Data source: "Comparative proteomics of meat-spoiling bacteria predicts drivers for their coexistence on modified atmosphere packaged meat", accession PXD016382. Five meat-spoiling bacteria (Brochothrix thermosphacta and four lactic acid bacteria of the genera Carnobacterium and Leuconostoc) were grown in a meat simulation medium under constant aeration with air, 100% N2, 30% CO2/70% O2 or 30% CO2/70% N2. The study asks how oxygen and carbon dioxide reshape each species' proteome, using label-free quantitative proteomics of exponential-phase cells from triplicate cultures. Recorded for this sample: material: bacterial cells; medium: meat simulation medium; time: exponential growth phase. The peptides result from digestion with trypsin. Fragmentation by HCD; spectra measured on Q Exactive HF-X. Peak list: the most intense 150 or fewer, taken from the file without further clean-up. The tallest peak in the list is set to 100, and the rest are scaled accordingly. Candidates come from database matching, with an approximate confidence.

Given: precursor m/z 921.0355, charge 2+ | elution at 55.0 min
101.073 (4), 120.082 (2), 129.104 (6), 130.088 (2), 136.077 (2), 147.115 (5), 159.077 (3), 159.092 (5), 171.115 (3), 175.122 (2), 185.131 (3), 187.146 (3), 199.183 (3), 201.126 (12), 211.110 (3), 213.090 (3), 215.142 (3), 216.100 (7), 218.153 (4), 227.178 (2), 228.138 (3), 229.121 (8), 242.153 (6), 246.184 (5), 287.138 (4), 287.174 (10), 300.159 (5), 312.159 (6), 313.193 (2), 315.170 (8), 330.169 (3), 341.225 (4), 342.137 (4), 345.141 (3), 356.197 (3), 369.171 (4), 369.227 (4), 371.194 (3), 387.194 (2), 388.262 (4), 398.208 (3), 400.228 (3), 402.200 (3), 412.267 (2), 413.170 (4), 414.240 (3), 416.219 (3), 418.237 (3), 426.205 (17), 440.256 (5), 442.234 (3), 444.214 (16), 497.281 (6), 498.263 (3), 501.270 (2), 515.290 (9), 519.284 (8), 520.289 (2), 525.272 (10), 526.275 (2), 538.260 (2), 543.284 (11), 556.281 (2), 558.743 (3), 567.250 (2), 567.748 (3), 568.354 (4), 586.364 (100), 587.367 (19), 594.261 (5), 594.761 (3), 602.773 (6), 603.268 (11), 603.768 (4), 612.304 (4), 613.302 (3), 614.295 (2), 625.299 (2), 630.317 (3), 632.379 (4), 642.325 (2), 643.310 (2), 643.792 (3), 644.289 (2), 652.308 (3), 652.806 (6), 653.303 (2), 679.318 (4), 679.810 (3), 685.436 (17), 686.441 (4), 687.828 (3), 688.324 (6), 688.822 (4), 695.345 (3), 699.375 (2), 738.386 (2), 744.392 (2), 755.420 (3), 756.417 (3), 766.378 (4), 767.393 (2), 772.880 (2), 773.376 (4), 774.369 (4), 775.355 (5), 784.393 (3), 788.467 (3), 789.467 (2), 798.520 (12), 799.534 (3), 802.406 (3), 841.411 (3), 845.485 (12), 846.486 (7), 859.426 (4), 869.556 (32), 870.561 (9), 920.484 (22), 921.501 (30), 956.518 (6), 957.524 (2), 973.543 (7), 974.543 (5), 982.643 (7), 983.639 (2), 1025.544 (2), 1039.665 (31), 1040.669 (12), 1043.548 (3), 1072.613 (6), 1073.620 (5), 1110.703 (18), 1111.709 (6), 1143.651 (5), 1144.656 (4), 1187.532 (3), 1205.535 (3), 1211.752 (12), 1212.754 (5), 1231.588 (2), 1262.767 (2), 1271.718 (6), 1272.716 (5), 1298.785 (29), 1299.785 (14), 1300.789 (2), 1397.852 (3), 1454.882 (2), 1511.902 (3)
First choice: EVTGGVSTAGIALVPTGLAK [99%]
Mass error: +14.0 ppm | Matched intensity: 58% | Cleavages seen: 16 of 19 | Source protein: Peptide ABC transporter substrate-binding protein (KIJ07_01285, A0ABS7V110) | Location: 327-346 | Neutral mass: 1840.056 Da
Annotation:
586.364 y6
869.556 y9
1039.665 y11
1298.785 y14
587.367 y6 iso1
1110.703 y12
685.436 y7
426.205 b5-H2O
444.214 b5
1299.785 y14 iso1
1211.752 y13
798.520 y8
201.126 a2
1040.669 y11 iso1
543.284 b6
525.272 b6-H2O
870.561 y9 iso1
515.290 a6
315.170 int(VTGG)
229.121 b2
216.100 int(TGG)
982.643 y10
1111.709 y12 iso1
312.159 b3-H2O
129.104 y1-H2O
242.153 int(AGI)
147.115 y1
1212.754 y13 iso1
440.256 int(PTGLA)
218.153 y2
686.441 y7 iso1
612.304 b7-H2O
388.262 y4
568.354 y6-H2O
859.426 b10
416.219 a5
784.393 b9-H2O
1511.902 y17
630.317 b7
1397.852 y15
171.115 int(GI)
841.411 b10-H2O
802.406 b9
330.169 b3
613.302 b7-H2O iso1
211.110 b2-H2O
159.077 int(TG)
185.131 int(IA)
1043.548 b12
313.193 int(AGIA)
130.088 y1-NH3
983.639 y10 iso1
1025.544 b12-H2O
387.194 b4
1300.789 y14 iso2
526.275 b6-H2O iso1
1454.882 y16